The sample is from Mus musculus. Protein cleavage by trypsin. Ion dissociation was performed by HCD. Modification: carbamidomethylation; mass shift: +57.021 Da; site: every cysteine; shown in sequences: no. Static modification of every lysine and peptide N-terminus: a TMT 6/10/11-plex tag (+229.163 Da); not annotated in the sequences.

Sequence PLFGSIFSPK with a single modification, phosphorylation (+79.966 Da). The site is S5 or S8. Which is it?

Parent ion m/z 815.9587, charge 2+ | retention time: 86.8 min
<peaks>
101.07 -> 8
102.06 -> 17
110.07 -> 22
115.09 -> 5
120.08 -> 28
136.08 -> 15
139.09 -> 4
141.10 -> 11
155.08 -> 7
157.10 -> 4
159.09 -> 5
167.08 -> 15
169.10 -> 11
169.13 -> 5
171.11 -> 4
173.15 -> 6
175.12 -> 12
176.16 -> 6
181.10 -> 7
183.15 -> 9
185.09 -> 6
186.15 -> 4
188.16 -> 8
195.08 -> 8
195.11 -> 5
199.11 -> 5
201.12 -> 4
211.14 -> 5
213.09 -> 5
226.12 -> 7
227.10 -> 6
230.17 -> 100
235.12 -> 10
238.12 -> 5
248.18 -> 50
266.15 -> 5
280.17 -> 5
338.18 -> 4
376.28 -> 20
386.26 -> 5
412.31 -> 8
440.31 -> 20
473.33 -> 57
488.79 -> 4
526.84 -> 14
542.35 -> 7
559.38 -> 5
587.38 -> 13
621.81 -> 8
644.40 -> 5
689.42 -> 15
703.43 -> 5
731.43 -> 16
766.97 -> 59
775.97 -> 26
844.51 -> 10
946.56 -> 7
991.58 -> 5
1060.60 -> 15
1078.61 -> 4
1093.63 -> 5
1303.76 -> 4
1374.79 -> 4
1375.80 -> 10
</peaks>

The location is S8: PLFGSIFS(ph)PK. The modification must be on S8, not on S5, to fit b_5 at 731.43, b_6 at 844.51 and b_7 at 991.58.

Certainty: 0.99
Peak annotations:
m/z 120.08: Imm-F
m/z 230.17: intact tag
m/z 376.28: y_1
m/z 412.31: a_2
m/z 440.31: b_2
m/z 473.33: y_2
m/z 542.35: y_3-H3PO4
m/z 559.38: a_3
m/z 587.38: b_3
m/z 644.40: b_4
m/z 689.42: y_4-H3PO4
m/z 703.43: a_5
m/z 731.43: b_5
m/z 766.97: parent-H3PO4++
m/z 844.51: b_6
m/z 946.56: y_7-H3PO4
m/z 991.58: b_7
m/z 1060.60: b_8-H3PO4
m/z 1093.63: y_8-H3PO4